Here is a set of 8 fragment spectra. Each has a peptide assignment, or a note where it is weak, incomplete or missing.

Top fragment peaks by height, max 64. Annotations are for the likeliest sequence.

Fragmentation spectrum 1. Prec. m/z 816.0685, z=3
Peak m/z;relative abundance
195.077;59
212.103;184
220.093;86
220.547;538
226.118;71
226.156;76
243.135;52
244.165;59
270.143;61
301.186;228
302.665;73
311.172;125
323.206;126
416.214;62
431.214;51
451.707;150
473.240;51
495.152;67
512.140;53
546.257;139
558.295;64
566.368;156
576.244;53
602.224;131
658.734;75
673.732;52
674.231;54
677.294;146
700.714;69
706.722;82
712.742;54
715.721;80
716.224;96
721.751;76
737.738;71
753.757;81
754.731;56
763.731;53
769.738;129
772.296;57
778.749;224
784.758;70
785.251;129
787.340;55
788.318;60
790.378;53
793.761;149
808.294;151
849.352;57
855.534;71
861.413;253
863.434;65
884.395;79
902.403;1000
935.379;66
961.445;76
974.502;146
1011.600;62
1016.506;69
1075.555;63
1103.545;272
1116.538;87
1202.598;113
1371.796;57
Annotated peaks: y8 at 902.403, b9 at 1103.545, b7 at 861.413, y3 at 301.186, y8^2 at 451.707, y6 at 677.294, b8 at 974.502, b4 at 546.257, internal PQTC(+57.02)D at 602.224, b10 at 1202.598, y10 at 1116.538, y8-H2O at 884.395, y2-H2O at 226.156, internal PQ at 226.118, internal PFALE at 558.295, y4 at 416.214, b2 at 270.143, y7-NH3 at 788.318, y2 at 244.165, y7-H2O at 787.340, b6 at 790.378, y5 at 576.244, internal LE at 243.135, b7^2 at 431.214
Assignment: (+26.02)-KDEFPFALEVQTLPQTC(+57.02)DGPK (confidence 75%)

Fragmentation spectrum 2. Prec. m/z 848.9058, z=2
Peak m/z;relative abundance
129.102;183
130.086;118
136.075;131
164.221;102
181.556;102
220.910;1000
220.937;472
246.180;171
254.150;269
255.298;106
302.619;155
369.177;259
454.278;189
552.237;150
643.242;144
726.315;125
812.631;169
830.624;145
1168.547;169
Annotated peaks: b2 at 254.150, b3 at 369.177, y4 at 454.278, y1-H2O at 129.102, y2 at 246.180, b12^2 at 726.315, y1-NH3 at 130.086
Assignment: (+26.02)-INDC(+57.02)NVEKDEAHVK (confidence 35%)

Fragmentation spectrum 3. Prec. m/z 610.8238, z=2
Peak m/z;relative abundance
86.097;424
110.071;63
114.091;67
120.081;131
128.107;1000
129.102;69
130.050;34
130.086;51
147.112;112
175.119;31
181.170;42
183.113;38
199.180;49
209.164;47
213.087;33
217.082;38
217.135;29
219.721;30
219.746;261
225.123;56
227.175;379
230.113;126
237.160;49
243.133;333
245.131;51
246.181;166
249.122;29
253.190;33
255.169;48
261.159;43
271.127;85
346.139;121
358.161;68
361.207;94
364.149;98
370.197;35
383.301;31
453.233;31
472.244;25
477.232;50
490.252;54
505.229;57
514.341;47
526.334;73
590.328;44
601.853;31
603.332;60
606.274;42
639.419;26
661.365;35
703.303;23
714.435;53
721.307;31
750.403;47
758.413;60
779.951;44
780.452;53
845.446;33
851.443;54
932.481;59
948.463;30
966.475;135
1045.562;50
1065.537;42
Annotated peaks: a1 at 128.107, immonium L/I at 86.097, a2 at 227.175, internal LE at 243.133, y2 at 246.181, y8 at 966.475, immonium F at 120.081, internal DTF-H2O at 346.139, y1 at 147.112, internal DTF at 364.149, y3 at 361.207, y1-H2O at 129.102, internal LED at 358.161, y5 at 603.332, internal FLED at 505.229, internal LE-H2O at 225.123, y7 at 851.443, y4 at 490.252, y1-NH3 at 130.086, internal DTFL at 477.232, b2-H2O at 237.160, b2 at 255.169, y6 at 750.403, internal FL at 261.159, y9 at 1065.537, internal DT at 217.082, b3 at 370.197, b4-H2O at 453.233, y8-H2O at 948.463, internal TF at 249.122, y4-H2O at 472.244
Assignment: (+42.01)-LVDTFLEDVK (confidence 85%)

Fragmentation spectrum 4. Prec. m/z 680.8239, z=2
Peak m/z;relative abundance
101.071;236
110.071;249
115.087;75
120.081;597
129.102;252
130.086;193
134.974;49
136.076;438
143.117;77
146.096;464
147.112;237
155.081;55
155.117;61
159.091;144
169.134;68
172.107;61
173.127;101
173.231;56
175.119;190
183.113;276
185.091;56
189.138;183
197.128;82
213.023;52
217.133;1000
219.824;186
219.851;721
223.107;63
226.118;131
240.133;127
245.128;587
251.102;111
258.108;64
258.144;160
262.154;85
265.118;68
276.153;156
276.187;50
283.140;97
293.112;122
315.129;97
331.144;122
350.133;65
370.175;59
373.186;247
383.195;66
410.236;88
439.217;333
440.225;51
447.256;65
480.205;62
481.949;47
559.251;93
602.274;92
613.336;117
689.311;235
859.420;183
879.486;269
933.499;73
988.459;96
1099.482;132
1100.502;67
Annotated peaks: a2 at 217.133, immonium F at 120.081, b2 at 245.128, a1 at 146.096, immonium Y at 136.076, y3 at 439.217, y1-H2O at 129.102, b3 at 373.186, y1 at 147.112, immonium Q at 101.071, y5 at 689.311, y1-NH3 at 130.086, y7 at 859.420, y2-H2O at 258.144, y2 at 276.153, y9-NH3 at 1099.482, internal YE at 293.112, internal SY at 251.102, internal QEG at 315.129, y8 at 988.459, b5 at 559.251, y4 at 602.274, internal YE-CO at 265.118, internal QE at 258.108, internal SY-CO at 223.107
Assignment: (+26.02)-FAQEGISYYEK (confidence 85%)

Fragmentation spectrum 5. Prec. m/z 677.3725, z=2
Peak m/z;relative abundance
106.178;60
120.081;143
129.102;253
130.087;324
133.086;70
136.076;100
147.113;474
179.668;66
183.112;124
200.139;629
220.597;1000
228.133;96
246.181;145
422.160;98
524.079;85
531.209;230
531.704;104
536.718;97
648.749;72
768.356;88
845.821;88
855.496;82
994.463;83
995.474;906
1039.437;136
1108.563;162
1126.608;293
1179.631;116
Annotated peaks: b9 at 995.474, a2 at 200.139, y1 at 147.113, y1-NH3 at 130.087, y10 at 1126.608, y1-H2O at 129.102, b10 at 1108.563, y2 at 246.181, immonium F at 120.081, b2 at 228.133, y7 at 855.496
Assignment: NLGDVVLFDIVK + a sodium ion in place of a proton (+21.982 Da) (site open) (confidence 40%)

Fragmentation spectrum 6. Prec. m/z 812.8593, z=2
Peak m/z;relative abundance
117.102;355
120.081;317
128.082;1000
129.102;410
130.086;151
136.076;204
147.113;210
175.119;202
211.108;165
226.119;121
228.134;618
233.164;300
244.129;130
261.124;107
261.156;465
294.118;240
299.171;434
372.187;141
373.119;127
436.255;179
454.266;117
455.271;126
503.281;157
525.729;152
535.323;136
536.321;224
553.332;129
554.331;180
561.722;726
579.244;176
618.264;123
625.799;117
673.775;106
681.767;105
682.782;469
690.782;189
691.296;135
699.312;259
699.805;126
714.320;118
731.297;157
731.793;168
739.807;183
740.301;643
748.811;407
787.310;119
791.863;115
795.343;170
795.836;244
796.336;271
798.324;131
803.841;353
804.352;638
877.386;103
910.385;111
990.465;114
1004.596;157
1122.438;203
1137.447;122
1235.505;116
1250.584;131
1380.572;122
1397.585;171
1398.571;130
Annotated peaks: precursor-NH3^2 at 804.352, b2 at 228.134, y2 at 261.156, b3 at 299.171, y1-H2O at 129.102, y1 at 147.113, b10 at 1122.438, y12-NH3^2 at 690.782, b5 at 579.244, y12 at 1397.585, b2-NH3 at 211.108, y4 at 503.281, y1-NH3 at 130.086, y3-H2O at 372.187, y2-NH3 at 244.129
Assignment: VQALEEANNDLENK with a calcium ion in place of two protons (+37.947 Da); the site is not settled (confidence 90%)

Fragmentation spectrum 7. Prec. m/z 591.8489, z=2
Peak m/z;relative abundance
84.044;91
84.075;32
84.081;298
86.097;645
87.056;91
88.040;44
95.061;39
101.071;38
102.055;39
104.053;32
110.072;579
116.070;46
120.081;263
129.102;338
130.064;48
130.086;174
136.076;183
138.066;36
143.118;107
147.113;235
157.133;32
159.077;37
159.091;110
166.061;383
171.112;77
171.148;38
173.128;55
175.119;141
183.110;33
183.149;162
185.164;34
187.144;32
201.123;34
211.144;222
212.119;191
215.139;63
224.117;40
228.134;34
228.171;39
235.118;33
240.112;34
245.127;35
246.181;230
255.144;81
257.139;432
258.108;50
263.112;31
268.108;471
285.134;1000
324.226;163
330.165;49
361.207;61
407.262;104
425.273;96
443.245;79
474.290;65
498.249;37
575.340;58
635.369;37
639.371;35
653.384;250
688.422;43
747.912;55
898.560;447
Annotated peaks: b2 at 285.134, immonium L/I at 86.097, immonium H at 110.072, y8 at 898.560, a2 at 257.139, y1-H2O at 129.102, immonium K-NH3 at 84.081, immonium F at 120.081, internal PLLTLD at 653.384, y1 at 147.113, y2 at 246.181, internal PL at 211.144, y1-NH3 at 130.086, internal PLL at 324.226, internal PL-CO at 183.149, internal PLLT at 425.273, y4 at 474.290, internal LT at 215.139, y3 at 361.207, y5 at 575.340, internal TLD at 330.165, immonium D at 88.040, y6 at 688.422, y2-H2O at 228.171, internal HP at 235.118, internal LT-CO at 187.144
Assignment: FHPLLTLDVK (confidence 99%)

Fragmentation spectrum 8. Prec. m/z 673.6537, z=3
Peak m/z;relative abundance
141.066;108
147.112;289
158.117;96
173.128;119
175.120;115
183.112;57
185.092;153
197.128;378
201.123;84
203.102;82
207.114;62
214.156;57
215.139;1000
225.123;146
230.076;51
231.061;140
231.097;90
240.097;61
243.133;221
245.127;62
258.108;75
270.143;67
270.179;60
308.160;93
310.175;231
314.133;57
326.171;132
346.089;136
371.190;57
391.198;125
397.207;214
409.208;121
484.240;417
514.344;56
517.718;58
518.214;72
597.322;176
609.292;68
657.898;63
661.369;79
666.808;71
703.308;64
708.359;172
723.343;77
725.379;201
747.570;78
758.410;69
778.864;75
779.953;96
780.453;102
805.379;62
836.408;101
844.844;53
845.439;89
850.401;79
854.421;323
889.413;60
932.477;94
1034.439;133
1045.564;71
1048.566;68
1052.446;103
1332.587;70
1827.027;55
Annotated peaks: a2 at 215.139, y4 at 484.240, y7 at 854.421, y1 at 147.112, y2 at 310.175, b2 at 243.133, y3 at 397.207, y6 at 725.379, y5 at 597.322, y6-NH3 at 708.359, internal TT-H2O at 185.092, b2-H2O at 225.123, b9-H2O at 1034.439, b3-H2O at 326.171, internal IS-CO at 173.128, b9 at 1052.446, y7-H2O at 836.408, internal TE at 231.097, internal IS at 201.123, internal TT at 203.102, y12^2 at 723.343, y13-H2O^2 at 778.864, internal EQ at 258.108, y11^2 at 666.808, y11 at 1332.587, internal EQ-H2O at 240.097, internal IS-H2O at 183.112, internal IEQ at 371.190
Assignment: ELTTEIDNNIEQISSYK and a sodium ion in place of a proton (+21.982 Da), position not fixed by the fragments (confidence 90%)

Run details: Organism of origin: Plasmodium falciparum 3D7. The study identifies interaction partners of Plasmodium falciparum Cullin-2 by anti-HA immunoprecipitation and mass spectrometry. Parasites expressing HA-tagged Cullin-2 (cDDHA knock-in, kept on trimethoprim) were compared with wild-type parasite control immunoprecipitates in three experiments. Sample conditions: material: asexual blood-stage parasites (saponin-isolated); genotype: PfCullin-2-cDDHA knock-in (HA-tagged); treatment: bait PfCullin-2-HA; extract: anti-HA immunoprecipitate. The peptides come from proteins digested with trypsin. Spectra were acquired by HCD fragmentation; the instrument was Q Exactive HF.